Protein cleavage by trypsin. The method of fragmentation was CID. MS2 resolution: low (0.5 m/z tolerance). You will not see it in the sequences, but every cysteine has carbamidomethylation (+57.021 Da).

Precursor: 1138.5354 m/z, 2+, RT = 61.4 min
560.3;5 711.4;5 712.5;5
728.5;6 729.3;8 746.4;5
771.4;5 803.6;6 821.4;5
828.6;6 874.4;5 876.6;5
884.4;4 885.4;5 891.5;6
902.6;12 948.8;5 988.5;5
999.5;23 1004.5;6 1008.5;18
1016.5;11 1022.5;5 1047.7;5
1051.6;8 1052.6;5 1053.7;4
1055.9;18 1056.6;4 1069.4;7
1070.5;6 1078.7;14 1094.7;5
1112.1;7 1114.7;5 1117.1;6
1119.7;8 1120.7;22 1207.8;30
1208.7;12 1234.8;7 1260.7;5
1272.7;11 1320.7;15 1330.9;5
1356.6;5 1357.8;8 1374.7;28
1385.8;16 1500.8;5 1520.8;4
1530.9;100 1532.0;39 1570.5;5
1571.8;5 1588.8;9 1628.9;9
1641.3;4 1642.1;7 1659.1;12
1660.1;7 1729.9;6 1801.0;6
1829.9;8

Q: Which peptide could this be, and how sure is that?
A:
1. MSDLLQDVNQQLDQTANTLE (99%)

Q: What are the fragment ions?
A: b5 = 560.3, b7 = 803.6, b8-H2O = 884.4, b8-NH3 = 885.4, y8 = 891.5, b8 = 902.6, a9 = 988.5, b9-NH3 = 999.5, y9 = 1004.5, b9 = 1016.5, y10-H2O = 1114.7, y11 = 1260.7, b11 = 1272.7, y12-H2O = 1356.6, y12 = 1374.7, b12 = 1385.8, b13 = 1500.8, y14-NH3 = 1571.8, y14 = 1588.8, b14 = 1628.9, b15 = 1729.9, b16 = 1801.0, y16 = 1829.9

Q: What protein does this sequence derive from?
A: Protein YukE (yukE, C0SP85), residues 66 to 85.

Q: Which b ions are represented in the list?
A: b5, b7, b8, b9, b11, b12, b13, b14, b15 and b16.